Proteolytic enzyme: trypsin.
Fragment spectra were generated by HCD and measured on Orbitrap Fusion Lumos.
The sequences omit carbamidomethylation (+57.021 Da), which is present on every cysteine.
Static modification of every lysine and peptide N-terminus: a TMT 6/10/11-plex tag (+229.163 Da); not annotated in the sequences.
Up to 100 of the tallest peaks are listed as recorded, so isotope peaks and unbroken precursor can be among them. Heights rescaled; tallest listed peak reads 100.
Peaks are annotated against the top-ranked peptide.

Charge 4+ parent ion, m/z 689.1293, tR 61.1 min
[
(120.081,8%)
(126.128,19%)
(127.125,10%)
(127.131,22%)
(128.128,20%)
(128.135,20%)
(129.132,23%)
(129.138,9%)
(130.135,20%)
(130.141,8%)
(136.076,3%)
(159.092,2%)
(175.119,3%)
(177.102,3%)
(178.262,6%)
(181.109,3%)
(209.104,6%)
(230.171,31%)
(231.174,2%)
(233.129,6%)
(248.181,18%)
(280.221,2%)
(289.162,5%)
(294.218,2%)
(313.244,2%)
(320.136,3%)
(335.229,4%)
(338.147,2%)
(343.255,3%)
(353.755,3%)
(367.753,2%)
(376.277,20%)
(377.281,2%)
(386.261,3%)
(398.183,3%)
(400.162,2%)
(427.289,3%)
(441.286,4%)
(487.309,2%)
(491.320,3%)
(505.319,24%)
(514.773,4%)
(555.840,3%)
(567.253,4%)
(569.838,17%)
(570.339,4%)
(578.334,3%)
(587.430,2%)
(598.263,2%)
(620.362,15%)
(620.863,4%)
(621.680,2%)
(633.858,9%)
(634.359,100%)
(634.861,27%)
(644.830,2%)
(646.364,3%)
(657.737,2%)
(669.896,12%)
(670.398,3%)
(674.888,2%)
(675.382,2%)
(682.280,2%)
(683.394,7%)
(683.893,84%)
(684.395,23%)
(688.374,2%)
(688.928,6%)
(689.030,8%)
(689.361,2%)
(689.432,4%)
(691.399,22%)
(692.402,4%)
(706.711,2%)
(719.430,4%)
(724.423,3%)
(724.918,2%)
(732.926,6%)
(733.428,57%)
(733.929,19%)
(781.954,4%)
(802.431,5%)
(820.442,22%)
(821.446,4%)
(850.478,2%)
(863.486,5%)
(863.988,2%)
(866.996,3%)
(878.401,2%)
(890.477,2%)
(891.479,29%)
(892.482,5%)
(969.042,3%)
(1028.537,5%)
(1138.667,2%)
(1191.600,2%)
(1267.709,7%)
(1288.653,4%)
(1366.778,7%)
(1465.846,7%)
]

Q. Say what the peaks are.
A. 376.277 y1 +K, 505.319 y2 +E, 691.399 y3 +W, 820.442 y4 +E, 891.479 y5 +A, 1028.537 y6 +H, 514.773 y6++, 1191.600 y7 +Y, 1288.653 y8 +P, 644.830 y8++, 587.430 b1 +K, 294.218 b1++, 367.753 b2++ +F, 441.286 b3++ +F, 1138.667 b5 +QE, 569.838 b5++, 1267.709 b6 +E, 634.359 b6++, 1366.778 b7 +V, 683.893 b7++, 1465.846 b8 +V, 733.428 b8++, 781.954 b9++ +P, 863.486 b10++ +Y, 621.680 b11+++ +H, 487.309 y2-H2O, 802.431 y4-H2O, 674.888 b7-H2O++, 675.382 b7-NH3++, 724.423 b8-H2O++, 181.109 int HA-CO, 209.104 int HA, 320.136 int HAE-H2O, 338.147 int HAE, 398.183 int PYH, 598.263 int PYHAE, 120.081 imm(F), 136.076 imm(Y), 159.092 imm(W), 230.171 tag ion, 126.128 tag reporter, 127.125 tag reporter, 127.131 tag reporter, 128.128 tag reporter, 128.135 tag reporter, 129.132 tag reporter, 129.138 tag reporter, 130.135 tag reporter, 130.141 tag reporter, 231.174 tag ion M+1, 377.281 y1 M+1, 570.339 b5++ M+1, 634.861 b6++ M+1, 684.395 b7++ M+1, 692.402 y3 M+1, 724.918 b8-H2O++ M+1, 733.929 b8++ M+1, 821.446 y4 M+1, 863.988 b10++ M+1, 892.482 y5 M+1

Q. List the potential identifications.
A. KFFQEEVVPYHAEWEK - 0.99